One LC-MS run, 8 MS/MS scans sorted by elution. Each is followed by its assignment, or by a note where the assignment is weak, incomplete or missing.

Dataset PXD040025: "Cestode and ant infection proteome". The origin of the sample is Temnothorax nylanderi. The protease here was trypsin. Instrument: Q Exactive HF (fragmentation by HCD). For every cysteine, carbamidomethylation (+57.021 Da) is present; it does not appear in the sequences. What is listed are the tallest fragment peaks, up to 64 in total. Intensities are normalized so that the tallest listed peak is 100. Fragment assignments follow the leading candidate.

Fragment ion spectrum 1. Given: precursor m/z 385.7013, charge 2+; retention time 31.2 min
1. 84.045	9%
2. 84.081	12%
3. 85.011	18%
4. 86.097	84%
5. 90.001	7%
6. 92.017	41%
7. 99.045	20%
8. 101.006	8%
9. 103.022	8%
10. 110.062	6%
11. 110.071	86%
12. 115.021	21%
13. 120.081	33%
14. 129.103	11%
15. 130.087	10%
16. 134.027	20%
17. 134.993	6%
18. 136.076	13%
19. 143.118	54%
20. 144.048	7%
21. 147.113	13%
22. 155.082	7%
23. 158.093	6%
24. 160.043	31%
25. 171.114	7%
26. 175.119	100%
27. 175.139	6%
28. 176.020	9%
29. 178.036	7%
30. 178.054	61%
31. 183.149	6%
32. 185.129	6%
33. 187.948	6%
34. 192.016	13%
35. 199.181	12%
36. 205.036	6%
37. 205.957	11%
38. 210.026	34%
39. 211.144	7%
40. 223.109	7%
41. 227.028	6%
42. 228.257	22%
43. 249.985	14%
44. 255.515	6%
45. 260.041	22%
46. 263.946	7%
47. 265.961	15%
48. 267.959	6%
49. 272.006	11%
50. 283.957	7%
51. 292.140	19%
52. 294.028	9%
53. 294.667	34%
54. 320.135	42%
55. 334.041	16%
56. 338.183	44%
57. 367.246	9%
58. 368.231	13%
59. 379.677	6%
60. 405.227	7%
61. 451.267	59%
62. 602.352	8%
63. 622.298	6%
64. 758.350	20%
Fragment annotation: none
Sequence: no reliable match
Observed mass: 769.388 Da

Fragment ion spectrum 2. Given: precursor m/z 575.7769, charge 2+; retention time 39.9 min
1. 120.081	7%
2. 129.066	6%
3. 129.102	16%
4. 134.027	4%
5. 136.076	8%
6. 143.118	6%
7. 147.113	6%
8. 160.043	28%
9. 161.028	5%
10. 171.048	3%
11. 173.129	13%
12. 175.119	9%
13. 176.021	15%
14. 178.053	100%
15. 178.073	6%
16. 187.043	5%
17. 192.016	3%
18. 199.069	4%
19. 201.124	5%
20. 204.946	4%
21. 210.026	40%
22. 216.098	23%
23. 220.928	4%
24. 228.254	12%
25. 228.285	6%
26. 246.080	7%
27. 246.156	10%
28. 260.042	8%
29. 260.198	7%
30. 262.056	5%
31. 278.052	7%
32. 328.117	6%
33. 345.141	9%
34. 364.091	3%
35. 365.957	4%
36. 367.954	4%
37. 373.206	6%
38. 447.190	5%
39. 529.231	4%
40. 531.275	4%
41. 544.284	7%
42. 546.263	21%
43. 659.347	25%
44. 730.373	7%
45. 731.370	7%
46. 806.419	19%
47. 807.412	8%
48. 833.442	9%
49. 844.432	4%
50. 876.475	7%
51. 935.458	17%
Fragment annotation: y1 175.12, y2 246.16, y5 546.26, y6 659.35, y7 806.42, y8 935.46, b2 216.10, b3 345.14, b2-NH3 199.07, b3-NH3 328.12, immonium F 120.08
Sequence: TNEFINGEAR (95%)
Chemical formula: C48H75N15O18
Intensity explained: 27%
Observed mass: 1149.539 Da
Stretches of unproven order: T1-N2, N6-E8

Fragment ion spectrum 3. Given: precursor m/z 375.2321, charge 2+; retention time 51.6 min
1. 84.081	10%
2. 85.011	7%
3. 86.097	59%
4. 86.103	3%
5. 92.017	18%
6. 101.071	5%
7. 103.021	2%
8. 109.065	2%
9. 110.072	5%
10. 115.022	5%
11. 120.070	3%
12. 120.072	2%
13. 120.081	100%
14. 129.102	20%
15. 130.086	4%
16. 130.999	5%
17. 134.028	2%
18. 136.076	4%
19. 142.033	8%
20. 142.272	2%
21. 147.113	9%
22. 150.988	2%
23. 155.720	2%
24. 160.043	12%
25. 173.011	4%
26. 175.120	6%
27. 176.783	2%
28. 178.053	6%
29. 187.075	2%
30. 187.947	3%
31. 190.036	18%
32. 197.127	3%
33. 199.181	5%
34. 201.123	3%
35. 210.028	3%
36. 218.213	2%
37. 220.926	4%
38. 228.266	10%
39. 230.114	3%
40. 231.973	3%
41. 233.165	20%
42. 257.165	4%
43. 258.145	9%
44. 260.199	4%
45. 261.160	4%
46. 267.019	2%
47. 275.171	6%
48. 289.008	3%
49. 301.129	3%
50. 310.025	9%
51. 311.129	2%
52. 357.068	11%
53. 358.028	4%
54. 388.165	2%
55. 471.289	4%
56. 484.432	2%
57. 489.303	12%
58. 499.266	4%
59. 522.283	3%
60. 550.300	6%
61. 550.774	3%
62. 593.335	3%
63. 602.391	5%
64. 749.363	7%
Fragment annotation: none
Sequence: unknown
Observed mass: 748.450 Da

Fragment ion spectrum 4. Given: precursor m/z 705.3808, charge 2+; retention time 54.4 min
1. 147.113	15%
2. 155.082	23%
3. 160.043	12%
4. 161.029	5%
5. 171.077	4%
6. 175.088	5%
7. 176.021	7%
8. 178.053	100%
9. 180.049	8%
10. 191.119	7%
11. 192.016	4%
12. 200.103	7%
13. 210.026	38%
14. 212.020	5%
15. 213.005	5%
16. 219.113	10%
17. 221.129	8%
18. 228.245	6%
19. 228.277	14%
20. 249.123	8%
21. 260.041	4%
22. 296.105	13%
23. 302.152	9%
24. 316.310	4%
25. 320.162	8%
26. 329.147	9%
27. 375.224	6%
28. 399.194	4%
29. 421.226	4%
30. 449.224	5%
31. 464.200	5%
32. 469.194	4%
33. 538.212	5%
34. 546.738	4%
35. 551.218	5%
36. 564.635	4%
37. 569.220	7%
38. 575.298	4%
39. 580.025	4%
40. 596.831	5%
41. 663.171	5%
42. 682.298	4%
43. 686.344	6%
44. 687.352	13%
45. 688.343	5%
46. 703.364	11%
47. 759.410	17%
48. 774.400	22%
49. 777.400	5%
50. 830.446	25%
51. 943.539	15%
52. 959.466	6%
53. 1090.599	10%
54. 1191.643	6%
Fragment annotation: y1 147.11, y7 759.41, y8 830.45, y9 943.54, y10 1090.60, y11 1191.64, b2 219.11, b3 320.16, b3-H2O 302.15, b4-H2O 449.22, a2 191.12
Sequence: FATFLAGRPSSQK (95%)
Chemical formula: C64H100N18O18
Intensity explained: 23%
Observed mass: 1408.747 Da
Stretches of unproven order: F1-A2, G7-Q12

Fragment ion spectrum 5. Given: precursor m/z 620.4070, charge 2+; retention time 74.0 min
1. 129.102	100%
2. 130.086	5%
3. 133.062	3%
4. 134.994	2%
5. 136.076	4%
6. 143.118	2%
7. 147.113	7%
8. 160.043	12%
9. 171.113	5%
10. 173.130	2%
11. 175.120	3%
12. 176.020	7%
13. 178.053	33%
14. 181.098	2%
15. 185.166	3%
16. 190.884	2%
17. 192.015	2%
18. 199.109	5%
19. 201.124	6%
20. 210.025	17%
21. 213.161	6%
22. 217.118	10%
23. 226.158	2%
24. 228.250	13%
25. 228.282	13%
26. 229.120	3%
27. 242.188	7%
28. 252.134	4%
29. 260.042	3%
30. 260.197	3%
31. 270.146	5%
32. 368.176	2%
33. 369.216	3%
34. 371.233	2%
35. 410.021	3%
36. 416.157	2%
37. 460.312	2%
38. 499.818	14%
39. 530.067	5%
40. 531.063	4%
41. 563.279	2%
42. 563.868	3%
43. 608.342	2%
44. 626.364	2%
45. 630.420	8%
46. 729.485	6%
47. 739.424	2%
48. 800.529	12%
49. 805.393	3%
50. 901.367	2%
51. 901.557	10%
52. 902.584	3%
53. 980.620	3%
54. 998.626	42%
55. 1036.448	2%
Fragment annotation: y1 147.11, y2 260.20, y4 460.31, y6 630.42, y7 729.49, y8 800.53, y10 998.63, y10(2+) 499.82, y11(2+) 563.87, b2 242.19, b10 980.62, y1-H2O 129.10, y1-NH3 130.09, int(PTA-H2O) 252.13, int(PTA) 270.15, int(PTAV) 369.22, int(GLSL) 371.23
Sequence: IKPTAVGLSLIK (99%)
Chemical formula: C58H106N14O15
Intensity explained: 53%
Observed mass: 1238.799 Da
Stretches of unproven order: P3-T4, G7-L8, S9-L10

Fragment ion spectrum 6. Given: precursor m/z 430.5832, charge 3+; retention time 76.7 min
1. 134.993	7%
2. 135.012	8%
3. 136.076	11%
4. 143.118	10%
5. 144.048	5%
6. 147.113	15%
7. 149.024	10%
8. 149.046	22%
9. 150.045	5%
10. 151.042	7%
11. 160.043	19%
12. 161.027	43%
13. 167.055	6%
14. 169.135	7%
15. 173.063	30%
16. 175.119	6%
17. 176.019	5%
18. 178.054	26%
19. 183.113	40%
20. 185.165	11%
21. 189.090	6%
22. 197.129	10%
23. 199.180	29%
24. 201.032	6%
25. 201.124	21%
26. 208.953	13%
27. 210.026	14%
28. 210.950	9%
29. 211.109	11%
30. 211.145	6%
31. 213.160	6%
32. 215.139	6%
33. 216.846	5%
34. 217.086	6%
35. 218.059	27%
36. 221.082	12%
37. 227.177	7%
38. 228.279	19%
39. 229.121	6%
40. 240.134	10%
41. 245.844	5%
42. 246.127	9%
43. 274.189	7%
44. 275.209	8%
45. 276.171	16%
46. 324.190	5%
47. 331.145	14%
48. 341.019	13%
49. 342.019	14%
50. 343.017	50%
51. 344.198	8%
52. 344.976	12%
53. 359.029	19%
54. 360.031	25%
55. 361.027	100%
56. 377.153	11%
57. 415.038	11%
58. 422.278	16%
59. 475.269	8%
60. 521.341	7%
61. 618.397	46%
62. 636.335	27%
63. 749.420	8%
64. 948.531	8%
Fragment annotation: none
Sequence: no peptide assigned
Observed mass: 1288.728 Da

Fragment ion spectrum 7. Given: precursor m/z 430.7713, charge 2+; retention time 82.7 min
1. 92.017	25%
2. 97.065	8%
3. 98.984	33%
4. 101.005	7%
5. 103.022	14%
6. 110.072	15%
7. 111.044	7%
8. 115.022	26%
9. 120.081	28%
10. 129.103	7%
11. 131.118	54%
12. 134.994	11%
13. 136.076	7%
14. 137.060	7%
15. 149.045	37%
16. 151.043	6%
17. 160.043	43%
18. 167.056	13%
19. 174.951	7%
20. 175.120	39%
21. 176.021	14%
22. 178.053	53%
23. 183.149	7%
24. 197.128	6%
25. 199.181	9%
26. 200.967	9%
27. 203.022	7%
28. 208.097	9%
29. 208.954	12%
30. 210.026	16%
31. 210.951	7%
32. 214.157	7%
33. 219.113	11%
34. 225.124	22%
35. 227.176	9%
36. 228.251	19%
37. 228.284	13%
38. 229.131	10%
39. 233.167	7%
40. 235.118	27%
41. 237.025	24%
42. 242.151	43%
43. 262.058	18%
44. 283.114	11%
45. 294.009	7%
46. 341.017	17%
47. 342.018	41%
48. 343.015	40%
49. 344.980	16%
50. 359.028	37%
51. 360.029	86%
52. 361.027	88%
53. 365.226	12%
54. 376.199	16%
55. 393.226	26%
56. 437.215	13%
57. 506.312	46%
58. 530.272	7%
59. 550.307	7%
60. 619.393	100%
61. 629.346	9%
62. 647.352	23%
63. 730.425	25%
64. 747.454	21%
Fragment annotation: y1 175.12, y3 393.23, y4 506.31, y5 619.39, y7 747.45, b3 242.15, y3-NH3 376.20, y7-NH3 730.43, a3 214.16, immonium F 120.08
Sequence: IAGLLAFR (80%)
Observed mass: 859.528 Da

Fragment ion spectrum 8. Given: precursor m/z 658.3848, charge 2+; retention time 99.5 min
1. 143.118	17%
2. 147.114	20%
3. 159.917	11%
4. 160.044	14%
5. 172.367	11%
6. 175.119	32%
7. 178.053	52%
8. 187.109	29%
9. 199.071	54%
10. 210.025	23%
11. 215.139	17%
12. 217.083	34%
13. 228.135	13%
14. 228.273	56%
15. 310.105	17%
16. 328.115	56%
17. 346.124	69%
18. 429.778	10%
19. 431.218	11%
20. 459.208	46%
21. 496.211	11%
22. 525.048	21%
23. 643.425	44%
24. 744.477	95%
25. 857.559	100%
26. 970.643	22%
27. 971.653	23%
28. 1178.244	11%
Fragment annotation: y1 175.12, y6 643.43, y7 744.48, y8 857.56, y9 970.64, b2 217.08, b3 346.12, b4 459.21, b2-H2O 199.07, b3-H2O 328.12, a4 431.22, int(LT) 215.14, y9 13C 971.65
Sequence: [+42.0106]-SSEILTGLLGKR (98%)
Chemical formula: C57H102N16O19
Intensity explained: 66%
Observed mass: 1314.755 Da
Stretches of unproven order: S1-S2, G7-K11